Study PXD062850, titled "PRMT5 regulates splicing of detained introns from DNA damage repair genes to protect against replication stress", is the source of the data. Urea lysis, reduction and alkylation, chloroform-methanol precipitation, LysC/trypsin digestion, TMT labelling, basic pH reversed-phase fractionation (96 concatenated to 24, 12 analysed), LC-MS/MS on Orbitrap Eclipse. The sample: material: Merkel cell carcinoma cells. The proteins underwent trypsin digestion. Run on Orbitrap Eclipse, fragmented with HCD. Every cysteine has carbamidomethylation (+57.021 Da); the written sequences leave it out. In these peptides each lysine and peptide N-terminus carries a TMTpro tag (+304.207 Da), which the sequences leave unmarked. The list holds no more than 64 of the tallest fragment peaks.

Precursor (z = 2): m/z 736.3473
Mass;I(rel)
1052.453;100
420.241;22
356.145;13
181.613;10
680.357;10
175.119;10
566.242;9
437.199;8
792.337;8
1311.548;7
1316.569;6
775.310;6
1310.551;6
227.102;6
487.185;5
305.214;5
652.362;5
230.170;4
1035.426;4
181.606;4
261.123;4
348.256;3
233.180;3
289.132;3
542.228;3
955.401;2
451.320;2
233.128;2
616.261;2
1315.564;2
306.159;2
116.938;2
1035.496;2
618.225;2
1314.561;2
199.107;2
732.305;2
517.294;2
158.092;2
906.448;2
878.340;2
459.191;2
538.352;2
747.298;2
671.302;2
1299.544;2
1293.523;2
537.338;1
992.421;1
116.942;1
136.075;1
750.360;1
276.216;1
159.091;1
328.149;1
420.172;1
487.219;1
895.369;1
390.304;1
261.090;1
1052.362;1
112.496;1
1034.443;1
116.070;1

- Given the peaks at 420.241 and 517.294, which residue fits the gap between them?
  The observed gap, 97.053, agrees with the residue mass of proline (P), 97.053.

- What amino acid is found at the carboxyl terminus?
  Arginine (R)

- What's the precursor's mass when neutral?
  Multiplying (m/z − 1.00728) by 2 gives a neutral mass of 1470.680 Da.

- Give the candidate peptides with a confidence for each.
  DPYPEEMMR - firm, 99%

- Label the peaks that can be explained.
    136.075 imm. Y
  158.092 y1-NH3
  175.119 y1
  199.107 internal-PE-CO
  227.102 internal-PE
  233.128 internal-PY-CO
  261.090 internal-EM
  261.123 internal-PY
  289.132 y2-NH3
  305.214 tag ion
  306.159 y2
  356.145 internal-PEE
  420.172 y3-NH3
  420.241 b1
  437.199 y3
  487.185 internal-PEEM
  487.219 internal-PYPE
  517.294 b2
  566.242 y4
  616.261 internal-PYPEE
  618.225 internal-PEEMM
  652.362 a3
  680.357 b3
  747.298 internal-PYPEEM
  775.310 y6-NH3
  792.337 y6
  906.448 b5
  955.401 y7
  1034.443 y8-H2O
  1035.426 y8-NH3
  1035.496 b6
  1052.453 y8